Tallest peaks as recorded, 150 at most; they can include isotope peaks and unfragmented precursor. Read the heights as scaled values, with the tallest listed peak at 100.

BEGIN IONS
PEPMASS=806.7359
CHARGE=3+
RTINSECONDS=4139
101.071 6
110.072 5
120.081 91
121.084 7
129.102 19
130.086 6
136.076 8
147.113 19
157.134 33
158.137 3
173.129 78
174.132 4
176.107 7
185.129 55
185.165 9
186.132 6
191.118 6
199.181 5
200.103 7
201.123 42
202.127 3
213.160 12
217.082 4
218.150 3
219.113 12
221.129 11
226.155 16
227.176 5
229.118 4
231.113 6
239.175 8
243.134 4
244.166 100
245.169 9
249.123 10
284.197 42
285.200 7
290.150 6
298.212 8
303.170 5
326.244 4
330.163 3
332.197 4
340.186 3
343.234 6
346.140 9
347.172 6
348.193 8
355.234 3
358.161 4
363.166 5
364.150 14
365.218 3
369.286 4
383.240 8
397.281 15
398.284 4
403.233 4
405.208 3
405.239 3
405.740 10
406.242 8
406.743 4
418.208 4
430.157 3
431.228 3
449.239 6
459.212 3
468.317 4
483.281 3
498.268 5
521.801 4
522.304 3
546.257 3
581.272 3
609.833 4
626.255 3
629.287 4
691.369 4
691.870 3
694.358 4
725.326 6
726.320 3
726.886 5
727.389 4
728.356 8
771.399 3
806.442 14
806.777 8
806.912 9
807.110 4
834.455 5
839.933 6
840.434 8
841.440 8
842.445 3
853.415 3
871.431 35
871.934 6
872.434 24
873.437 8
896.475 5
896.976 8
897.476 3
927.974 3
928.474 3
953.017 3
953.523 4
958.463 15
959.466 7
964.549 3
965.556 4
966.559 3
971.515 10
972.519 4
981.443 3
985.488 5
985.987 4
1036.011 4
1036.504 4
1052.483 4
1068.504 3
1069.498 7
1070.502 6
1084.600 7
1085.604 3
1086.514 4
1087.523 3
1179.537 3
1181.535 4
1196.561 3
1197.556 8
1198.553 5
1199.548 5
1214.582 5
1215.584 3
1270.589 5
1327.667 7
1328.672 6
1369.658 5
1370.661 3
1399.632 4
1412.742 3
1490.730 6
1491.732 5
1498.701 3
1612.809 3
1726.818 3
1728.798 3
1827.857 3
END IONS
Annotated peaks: 147.113 y1, 244.166 y2, 343.234 y3, 834.455 y8, 971.515 y9, 1084.600 y10, 1412.742 y13, 771.399 y14(2+), 1612.809 y15, 871.431 y16(2+), 927.974 y17(2+), 985.488 y18(2+), 1036.011 y19(2+), 201.123 b2, 348.193 b3, 449.239 b4, 129.102 y1-H2O, 130.086 y1-NH3, 226.155 y2-H2O, 431.228 b4-H2O, 546.257 b5-H2O, 173.129 a2, 185.165 internal VL-CO, 191.118 internal AF-CO, 213.160 internal VL, 217.082 internal TD, 219.113 internal AF, 221.129 internal FT-CO, 229.118 internal DL, 231.113 internal FT-H2O, 243.134 internal LE, 249.123 internal FT, 290.150 internal AFA, 346.140 internal FTD-H2O, 358.161 internal DLE, 364.150 internal FTD, 430.157 internal AEND, 459.212 internal TDLE, 110.072 Imm-H, 120.081 Imm-F, 121.084 Imm-F isotope, 174.132 a2 isotope, 202.127 b2 isotope, 245.169 y2 isotope, 871.934 y16(2+) isotope, 928.474 y17(2+) isotope, 972.519 y9 isotope, 985.987 y18(2+) isotope, 1036.504 y19(2+) isotope, 1085.604 y10 isotope
Putative IDs:
1. SLFTDLEAENDVLHCVAFAVPK | 0.99
PTMs: none | Formula: C109H168N26O34S | Monoisotopic mass: 2417.1937 Da | Precursor mass error: -3.2 ppm | Share of listed intensity explained: 50% | Cleavages seen: 14 of 21 | Protein match: Alpha-2-macroglobulin (A2M, P01023) | Position in protein: 72-93 | Organism: Homo sapiens | Measured neutral mass: 2417.186 Da

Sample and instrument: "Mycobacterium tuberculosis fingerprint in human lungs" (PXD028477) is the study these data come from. Organisms in this study: Homo sapiens and Mycobacterium tuberculosis H37Rv. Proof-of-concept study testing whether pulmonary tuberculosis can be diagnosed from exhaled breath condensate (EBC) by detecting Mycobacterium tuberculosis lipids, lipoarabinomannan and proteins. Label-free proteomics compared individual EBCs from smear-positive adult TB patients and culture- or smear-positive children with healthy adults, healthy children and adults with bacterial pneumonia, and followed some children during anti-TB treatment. Recorded for this sample: material: exhaled breath condensate; extract: total protein, trypsin digest. Peptides were generated by digestion with trypsin. Data were collected on Q Exactive HF-X.